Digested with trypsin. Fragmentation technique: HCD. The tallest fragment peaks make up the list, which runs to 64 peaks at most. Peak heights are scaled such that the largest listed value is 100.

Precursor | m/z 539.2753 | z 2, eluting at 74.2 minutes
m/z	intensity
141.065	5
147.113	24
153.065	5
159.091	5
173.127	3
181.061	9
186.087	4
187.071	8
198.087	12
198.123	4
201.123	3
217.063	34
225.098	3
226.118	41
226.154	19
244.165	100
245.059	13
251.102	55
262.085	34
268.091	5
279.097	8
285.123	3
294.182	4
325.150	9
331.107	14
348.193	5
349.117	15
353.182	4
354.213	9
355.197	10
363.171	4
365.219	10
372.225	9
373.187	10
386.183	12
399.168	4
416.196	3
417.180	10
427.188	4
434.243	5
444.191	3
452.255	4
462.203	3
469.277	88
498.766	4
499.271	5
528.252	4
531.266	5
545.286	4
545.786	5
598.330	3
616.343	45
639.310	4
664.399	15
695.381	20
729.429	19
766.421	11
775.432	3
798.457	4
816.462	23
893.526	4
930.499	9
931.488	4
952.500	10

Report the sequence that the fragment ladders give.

The neutral mass calculated from the precursor m/z 539.2753 and charge 2+ is 1076.536 Da.

From a start of water plus a proton (19.018), the y ions read from the C-terminal end:
y1 147.113: +128.095 = K
y2 244.165: +97.052 = P
y3 372.225: +128.060 = Q
y4 469.277: +97.052 = P
y5 616.343: +147.066 = F
y6 729.429: +113.086 = L/I
y7 816.462: +87.033 = S
y8 930.499: +114.037 = N
Final y -> MH+: 147.04 = M(+15.99)

b fragments, read from the N-terminus, starting with one proton (1.007):
b2 262.085: +261.078 = maybe C(+57.02) + T, or M(+15.99) + N; order not shown
b3 349.117: +87.032 = S
b4 462.203: +113.086 = L/I

M[Oxidation]NSLFPQPK is the matched peptide, and its calculated mass is 1076.532 Da. The mass differences alone cannot distinguish L from I.

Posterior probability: 99%
What each peak is: 147.11 -> y1, 173.13 -> internal SL-CO, 198.09 -> b2-CH4SO, 198.12 -> internal PQ-CO, 201.12 -> internal SL, 226.12 -> internal PQ, 226.15 -> y2-H2O, 244.17 -> y2, 245.06 -> b2-NH3, 262.09 -> b2, 331.11 -> b3-H2O, 348.19 -> internal SLF, 349.12 -> b3, 354.21 -> y3-H2O, 355.20 -> y3-NH3, 365.22 -> y6++, 372.23 -> y3, 373.19 -> internal FPQ, 444.19 -> b4-H2O, 462.20 -> b4, 469.28 -> y4, 616.34 -> y5, 729.43 -> y6, 798.46 -> y7-H2O, 816.46 -> y7, 930.50 -> y8